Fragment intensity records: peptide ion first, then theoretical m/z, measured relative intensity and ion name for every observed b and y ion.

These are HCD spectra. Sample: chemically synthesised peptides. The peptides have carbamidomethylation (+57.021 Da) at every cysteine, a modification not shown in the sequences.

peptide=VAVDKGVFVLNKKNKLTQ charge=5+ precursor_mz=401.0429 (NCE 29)
147.076,0.48 [y1] 171.113,0.60 [b2] 248.124,0.45 [y2] 361.208,0.04 [y3] 362.893,0.03 [y9 3+] 408.734,0.04 [b8 2+] 430.272,0.13 [y7 2+] 487.293,0.59 [y8 2+]
489.303,0.06 [y4] 513.303,0.04 [b5] 539.666,0.22 [y14 3+] 543.835,1.00 [y9 2+] 570.325,0.45 [b6] 578.009,0.39 [y15 3+] 585.361,0.14 [b16 3+] 593.369,0.58 [y10 2+]
603.346,0.18 [y5] 611.031,0.11 [y16 3+] 666.904,0.43 [y11 2+] 669.393,0.23 [b7] 716.438,0.07 [y12 2+] 731.441,0.31 [y6] 744.948,0.57 [y13 2+] 808.996,0.04 [y14 2+]
816.461,0.26 [b8] 859.536,0.11 [y7] 866.509,0.05 [y15 2+] 973.579,0.12 [y8] 1086.663,0.08 [y9]

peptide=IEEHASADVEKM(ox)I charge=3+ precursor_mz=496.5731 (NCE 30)
132.102,0.25 [y1] 243.134,0.38 [b2] 279.137,0.87 [y2] 318.175,0.21 [y5 2+] 407.232,0.49 [y3] 427.188,0.41 [b8 2+] 509.235,0.24 [b4] 536.275,0.79 [y4]
558.771,0.32 [y10 2+] 580.273,0.23 [b5] 635.343,0.44 [y5] 667.305,0.27 [b6] 678.809,0.49 [b12 2+] 687.814,0.89 [y12 2+] 738.342,0.17 [b7] 750.370,0.43 [y6]
853.369,1.00 [b8] 952.437,0.19 [b9] 979.477,0.21 [y9] 1081.480,0.23 [b10] 1209.575,0.16 [b11]

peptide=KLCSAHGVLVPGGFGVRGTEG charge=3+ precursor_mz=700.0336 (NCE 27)
349.176,0.03 [b6 2+] 377.687,0.22 [b7 2+] 427.221,0.54 [b8 2+] 483.763,1.00 [b9 2+] 517.257,0.98 [y11 2+] 533.297,0.49 [b10 2+] 560.286,0.01 [b5] 566.791,0.06 [y12 2+]
581.824,0.01 [b11 2+] 618.321,0.01 [y6] 638.845,0.01 [b13 2+] 675.342,0.07 [y7] 697.345,0.03 [b6] 754.366,0.02 [b7] 822.410,0.03 [y8] 853.435,0.06 [b8]
879.432,0.06 [y9] 936.453,0.14 [y10] 966.519,0.10 [b9] 985.499,0.01 [y20 2+] 1033.506,0.91 [y11] 1065.587,0.30 [b10] 1132.575,0.06 [y12] 1245.659,0.02 [y13]

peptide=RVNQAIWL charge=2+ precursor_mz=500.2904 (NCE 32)
132.102,0.12 [y1] 249.643,0.08 [b4 2+] 285.161,0.05 [b5 2+] 318.181,0.20 [y2] 370.220,0.02 [b3] 434.743,0.13 [b7 2+] 498.278,0.16 [b4] 569.315,0.48 [b5]
682.399,1.00 [b6] 868.479,0.13 [b7]

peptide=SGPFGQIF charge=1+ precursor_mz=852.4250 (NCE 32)
166.086,0.42 [y1] 242.114,0.89 [b3] 279.170,0.37 [y2] 389.182,0.35 [b4] 446.203,0.57 [b5] 574.262,1.00 [b6] 687.346,0.53 [b7] 708.372,0.64 [y6]

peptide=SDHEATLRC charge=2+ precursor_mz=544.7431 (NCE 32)
179.048,0.32 [y1] 335.150,0.14 [y2] 340.125,0.37 [b3] 443.714,1.00 [y7 2+] 448.234,0.24 [y3] 455.723,0.14 [b8 2+] 469.168,0.15 [b4] 501.227,0.22 [y8 2+]
549.281,0.37 [y4] 620.318,0.76 [y5] 749.361,0.90 [y6] 886.420,0.14 [y7]

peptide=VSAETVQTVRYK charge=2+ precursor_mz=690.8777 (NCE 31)
147.113,0.12 [y1] 187.108,0.20 [b2] 258.145,0.08 [b3] 310.176,0.14 [y2] 387.187,0.14 [b4] 447.264,0.04 [y7 2+] 466.277,0.24 [y3] 488.235,0.16 [b5]
497.788,0.16 [y8 2+] 536.293,0.04 [b10 2+] 562.309,0.20 [y9 2+] 587.304,0.06 [b6] 597.828,0.53 [y10 2+] 641.344,0.78 [y11 2+] 666.393,0.47 [y5] 715.362,0.02 [b7]
794.452,1.00 [y6] 816.410,0.02 [b8] 893.520,0.55 [y7] 994.568,0.71 [y8] 1071.579,0.10 [b10] 1123.611,0.29 [y9] 1194.648,0.27 [y10] 1234.643,0.04 [b11]
1281.680,0.14 [y11]

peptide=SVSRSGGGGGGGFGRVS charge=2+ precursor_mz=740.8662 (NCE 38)
106.050,0.01 [y1] 187.108,0.44 [b2] 205.118,0.11 [y2] 274.140,0.04 [b3] 361.219,0.03 [y3] 418.241,0.08 [y4] 430.241,0.22 [b4] 458.715,0.04 [b12 2+]
517.273,0.06 [b5] 532.249,0.03 [b13 2+] 565.309,0.03 [y5] 574.294,0.03 [b6] 604.300,0.06 [y14 2+] 622.331,0.04 [y6] 631.316,0.05 [b7] 638.811,1.00 [b15 2+]
647.816,0.27 [y15 2+] 679.352,0.08 [y7] 688.337,0.15 [b8] 697.350,0.51 [y16 2+] 736.374,0.06 [y8] 745.359,0.06 [b9] 793.395,0.10 [y9] 802.380,0.11 [b10]
850.417,0.15 [y10] 859.402,0.11 [b11] 907.438,0.18 [y11] 916.423,0.37 [b12] 964.460,0.41 [y12] 1051.492,0.56 [y13] 1063.492,0.11 [b13] 1120.513,0.15 [b14]

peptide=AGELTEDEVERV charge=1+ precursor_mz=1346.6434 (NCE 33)
129.066,0.03 [b2] 258.108,0.16 [b3] 274.187,0.45 [y2] 371.193,0.08 [b4] 403.230,0.12 [y3] 472.240,0.04 [b5] 502.298,0.24 [y4] 601.283,0.05 [b6]
631.341,1.00 [y5] 716.310,0.12 [b7] 746.368,0.33 [y6] 845.352,0.12 [b8] 875.411,0.05 [y7] 944.421,0.08 [b9] 1089.542,0.27 [y9] 1229.564,0.18 [b11]

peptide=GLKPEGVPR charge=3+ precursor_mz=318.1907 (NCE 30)
136.589,0.09 [y2 2+] 171.113,0.03 [b2] 175.119,0.60 [y1] 272.172,1.00 [y2] 299.208,0.02 [b3] 327.682,0.13 [y6 2+] 371.240,0.02 [y3] 391.730,0.10 [y7 2+]
396.261,0.03 [b4] 428.262,0.23 [y4] 525.303,0.02 [b5] 557.304,0.11 [y5] 582.325,0.10 [b6] 654.357,0.31 [y6]

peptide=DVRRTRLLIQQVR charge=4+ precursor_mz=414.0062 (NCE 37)
175.119,1.00 [y1] 210.122,0.04 [b5 3+] 215.103,0.03 [b2] 262.156,0.24 [b6 3+] 264.156,0.04 [b4 2+] 274.187,0.53 [y2] 299.851,0.16 [b7 3+] 337.545,0.19 [b8 3+]
375.240,0.09 [b9 3+] 392.730,0.12 [b6 2+] 402.246,0.84 [y3] 417.926,0.28 [b10 3+] 449.272,0.09 [b7 2+] 460.613,0.08 [b11 3+] 505.815,0.28 [b8 2+] 530.305,0.66 [y4]
562.357,0.22 [b9 2+] 563.856,0.08 [y9 2+] 626.386,0.16 [b10 2+] 643.389,0.14 [y5] 690.415,0.03 [b11 2+] 756.473,0.05 [y6]

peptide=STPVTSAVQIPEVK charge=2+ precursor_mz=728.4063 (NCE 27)
147.113,0.04 [y1] 189.087,0.06 [b2] 246.181,0.07 [y2] 286.140,0.03 [b3] 385.208,0.07 [b4] 472.277,0.49 [y4] 486.256,0.02 [b5] 536.306,0.02 [y10 2+]
585.361,0.08 [y5] 634.366,1.00 [y12 2+] 644.325,0.01 [b7] 684.890,0.01 [y13 2+] 713.419,0.12 [y6] 743.393,0.01 [b8] 812.488,0.17 [y7] 871.452,0.02 [b9]
883.525,0.11 [y8] 970.557,0.19 [y9] 984.536,0.03 [b10] 1071.604,0.42 [y10] 1170.673,0.05 [y11] 1267.726,0.09 [y12]

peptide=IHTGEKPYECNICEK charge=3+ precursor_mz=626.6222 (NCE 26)
147.113,0.03 [y1] 251.150,0.38 [b2] 276.155,0.01 [y2] 352.198,0.05 [b3] 436.186,0.03 [y3] 528.261,0.01 [b9 2+] 549.270,0.01 [y4] 606.755,0.05 [y9 2+]
663.313,0.01 [y5] 665.298,0.02 [b11 2+] 666.357,0.01 [b6] 670.802,0.05 [y10 2+] 721.840,0.01 [b12 2+] 735.324,0.01 [y11 2+] 763.834,0.15 [y12 2+] 814.358,1.00 [y13 2+]
823.344,0.04 [y6] 866.377,0.01 [b14 2+] 882.888,0.04 [y14 2+] 952.386,0.03 [y7] 1115.450,0.01 [y8] 1212.502,0.10 [y9]

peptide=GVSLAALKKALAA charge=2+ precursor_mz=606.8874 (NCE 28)
157.097,0.21 [b2] 161.092,0.18 [y2] 244.129,0.43 [b3] 274.176,0.07 [y3] 345.213,0.03 [y4] 357.213,0.15 [b4] 393.266,0.05 [y8 2+] 428.250,0.21 [b5]
428.784,0.18 [y9 2+] 470.303,0.07 [b10 2+] 473.308,0.18 [y5] 485.326,0.25 [y10 2+] 499.287,0.16 [b6] 526.845,0.46 [b11 2+] 528.842,1.00 [y11 2+] 562.364,0.40 [b12 2+]
578.377,0.07 [y12 2+] 601.403,0.31 [y6] 612.372,0.12 [b7] 714.487,0.26 [y7] 785.524,0.45 [y8] 856.561,0.40 [y9] 868.561,0.06 [b9] 939.599,0.11 [b10]
969.646,0.05 [y10] 1052.683,0.07 [b11] 1056.678,0.08 [y11]